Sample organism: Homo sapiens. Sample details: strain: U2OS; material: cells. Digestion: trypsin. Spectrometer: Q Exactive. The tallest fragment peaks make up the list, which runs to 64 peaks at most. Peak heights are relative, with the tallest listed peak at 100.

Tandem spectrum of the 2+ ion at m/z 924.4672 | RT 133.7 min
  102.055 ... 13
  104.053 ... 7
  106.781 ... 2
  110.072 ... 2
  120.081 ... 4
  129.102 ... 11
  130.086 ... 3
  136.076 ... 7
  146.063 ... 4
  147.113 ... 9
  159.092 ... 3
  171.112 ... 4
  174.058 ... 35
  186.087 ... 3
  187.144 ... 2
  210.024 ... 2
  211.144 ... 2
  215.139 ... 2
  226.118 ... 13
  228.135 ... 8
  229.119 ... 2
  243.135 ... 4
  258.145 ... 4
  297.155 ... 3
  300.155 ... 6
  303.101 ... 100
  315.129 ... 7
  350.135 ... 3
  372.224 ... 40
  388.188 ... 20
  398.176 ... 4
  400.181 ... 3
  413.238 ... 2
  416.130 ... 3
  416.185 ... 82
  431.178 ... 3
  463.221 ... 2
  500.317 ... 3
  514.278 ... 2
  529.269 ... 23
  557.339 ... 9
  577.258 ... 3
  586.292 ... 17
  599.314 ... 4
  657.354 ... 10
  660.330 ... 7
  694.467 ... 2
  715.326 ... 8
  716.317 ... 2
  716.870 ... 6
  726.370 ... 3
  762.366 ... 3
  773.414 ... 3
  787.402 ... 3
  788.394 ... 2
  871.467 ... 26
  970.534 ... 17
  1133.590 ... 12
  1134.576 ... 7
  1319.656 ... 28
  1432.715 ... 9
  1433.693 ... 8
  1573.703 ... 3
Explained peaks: 147.113 y_1 | 372.224 y_3 | 500.317 y_4 | 557.339 y_5 | 871.467 y_8 | 970.534 y_9 | 1133.590 y_10 | 1319.656 y_12 | 660.330 y_12^2 | 1432.715 y_13 | 716.870 y_13^2 | 773.414 y_14^2 | 174.058 b_1 | 303.101 b_2 | 416.185 b_3 | 529.269 b_4 | 586.292 b_5 | 715.326 b_6 | 129.102 y_1-H2O | 130.086 y_1-NH3 | 258.145 y_2-NH3 | 398.176 b_3-H2O | 146.063 a_1 | 388.188 a_3 | 171.112 int LG | 186.087 int GQ | 215.139 int EL-CO | 226.118 int PQ | 243.135 int EL | 300.155 int LGE | 315.129 int GQE | 350.135 int GEY | 413.238 int ELLG | 463.221 int LGEY | 102.055 immonium E | 104.053 immonium M | 136.076 immonium Y
Peptide: [Acetyl]-MELLGEYVGQEGKPQK
Estimated confidence: almost certain
Mods: acetylation on the N-terminus
Calculated monoisotopic mass: 1846.9135 Da
Error: +3.4 ppm
Explained intensity: 86%
Backbone bonds with an ion: 12 of 15
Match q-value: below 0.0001